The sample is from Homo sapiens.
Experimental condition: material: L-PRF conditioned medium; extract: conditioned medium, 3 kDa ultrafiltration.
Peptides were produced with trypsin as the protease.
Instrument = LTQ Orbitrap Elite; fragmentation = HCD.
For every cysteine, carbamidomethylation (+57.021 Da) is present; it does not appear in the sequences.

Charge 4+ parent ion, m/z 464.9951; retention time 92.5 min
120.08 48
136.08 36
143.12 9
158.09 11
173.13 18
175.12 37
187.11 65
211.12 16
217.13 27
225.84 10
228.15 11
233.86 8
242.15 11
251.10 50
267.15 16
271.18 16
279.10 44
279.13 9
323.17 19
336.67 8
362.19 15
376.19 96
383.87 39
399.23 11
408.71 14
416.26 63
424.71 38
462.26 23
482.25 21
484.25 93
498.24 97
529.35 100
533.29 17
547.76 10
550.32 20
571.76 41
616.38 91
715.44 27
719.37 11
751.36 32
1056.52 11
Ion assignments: immonium F (120.08), y1-NH3 (158.09), y1 (175.12), internal VS (187.11), b2-NH3 (211.12), b2 (228.15), internal LQ (242.15), b5++ (267.15), y2-NH3 (271.18), b6++ (376.19), y3-NH3 (399.23), y3 (416.26), b7++ (424.71), b4 (462.26), b8++ (498.24), y4 (529.35), b5 (533.29), b9++ (571.76), y5 (616.38), y6 (715.44), b6 (751.36)
Leading candidate: ARPHAW[Dioxidation]PFM[Oxidation]VSLQLR
P(correct): 90%
Other possibilities: nothing close
Modified residues: dioxidation on W6 and oxidation on M9
Formula: C84H129N25O21S
Calculated monoisotopic mass: 1855.9516 Da
Explained intensity: 65%
Taxon: Homo sapiens
Precursor neutral mass: 1855.951 Da
Stretches of unproven order: A1-R2, P3-H4, Q13-L14